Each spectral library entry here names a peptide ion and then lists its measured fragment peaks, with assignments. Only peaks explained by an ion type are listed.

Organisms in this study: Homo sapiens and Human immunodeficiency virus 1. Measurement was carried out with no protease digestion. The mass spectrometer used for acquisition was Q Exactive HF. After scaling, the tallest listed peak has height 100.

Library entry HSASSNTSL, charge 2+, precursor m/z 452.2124
74.060 ... 48 "T immonium"
86.097 ... 100 "L/I immonium"
110.071 ... 72 "H immonium"
132.102 ... 79 "y1"
219.134 ... 77 "y2"
225.099 ... 26 "b2"
584.243 ... 35 "b6"
667.280 ... 34 "b7-H2O"
Certainty: 98%

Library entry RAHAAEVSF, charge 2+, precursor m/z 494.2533
72.081 ... 38 "V immonium"
120.081 ... 28 "F immonium"
159.113 ... 20 "int(VS-CO)"
166.086 ... 53 "y1"
169.097 ... 2 "int(VS-H2O)"
187.108 ... 12 "int(VS)"
235.108 ... 7 "y2-H2O"
253.118 ... 47 "y2"
365.204 ... 8 "b3"
408.246 ... 3 "a4"
436.242 ... 14 "b4"
479.284 ... 5 "a5"
507.279 ... 27 "b5"
608.326 ... 14 "a6"
636.321 ... 100 "b6"
707.395 ... 17 "a7"
735.390 ... 30 "b7"
804.411 ... 14 "b8-H2O"
822.422 ... 12 "b8"
Certainty: 99%

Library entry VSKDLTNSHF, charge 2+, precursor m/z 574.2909
84.081 ... 100 "K-NH3 immonium"
86.097 ... 56 "L/I immonium"
110.071 ... 58 "H immonium"
120.081 ... 31 "F immonium"
159.113 ... 14 "a2"
166.086 ... 11 "y1"
187.108 ... 11 "b2"
216.134 ... 33 "int(SK)"
303.145 ... 19 "y2"
430.229 ... 14 "b4"
504.219 ... 11 "y4"
605.268 ... 28 "y5"
718.351 ... 30 "y6"
833.378 ... 64 "y7"
944.445 ... 10 "y8-NH3"
954.499 ... 21 "a9"
961.472 ... 71 "y8"
964.485 ... 8 "b9-H2O"
982.490 ... 19 "b9"
1030.497 ... 8 "y9-H2O"
1048.502 ... 69 "y9"
1147.571 ... 86 "parent"
Certainty: 99%